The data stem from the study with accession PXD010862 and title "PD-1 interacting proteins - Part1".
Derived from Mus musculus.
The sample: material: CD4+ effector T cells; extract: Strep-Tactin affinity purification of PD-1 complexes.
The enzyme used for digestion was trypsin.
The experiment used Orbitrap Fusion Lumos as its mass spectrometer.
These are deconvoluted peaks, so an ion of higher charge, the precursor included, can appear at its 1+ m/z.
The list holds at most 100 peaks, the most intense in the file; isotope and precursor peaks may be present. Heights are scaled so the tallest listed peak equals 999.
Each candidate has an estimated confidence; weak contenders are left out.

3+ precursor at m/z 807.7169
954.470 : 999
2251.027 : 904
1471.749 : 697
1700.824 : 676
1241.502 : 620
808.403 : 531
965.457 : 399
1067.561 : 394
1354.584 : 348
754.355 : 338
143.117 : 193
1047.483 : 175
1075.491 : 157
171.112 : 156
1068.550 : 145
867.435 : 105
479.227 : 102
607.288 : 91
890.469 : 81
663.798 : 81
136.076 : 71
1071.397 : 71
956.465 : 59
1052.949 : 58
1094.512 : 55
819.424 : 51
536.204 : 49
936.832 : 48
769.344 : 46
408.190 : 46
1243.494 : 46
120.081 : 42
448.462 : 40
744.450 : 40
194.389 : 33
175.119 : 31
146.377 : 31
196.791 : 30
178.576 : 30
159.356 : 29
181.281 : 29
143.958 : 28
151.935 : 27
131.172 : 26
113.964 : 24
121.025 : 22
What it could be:
1. AVTGYNDPETGNIISLFQAM(+15.99)NK plus a sodium ion in place of a proton (+21.982 Da), site not determined (prob. 90%)
Taxon: Mus musculus
Ions assigned:
ion	m/z
F immonium	120.081
Y immonium	136.076
a2	143.117
b2	171.112
y3	408.190
y4	479.227
y5	607.288
y6	754.355
y7	867.435
y8-CH4SO	890.469
y8	954.470
y17++	965.457
y9	1067.561
y19++	1075.491
b12	1241.502
b13	1354.584
y15	1700.824
y20	2251.027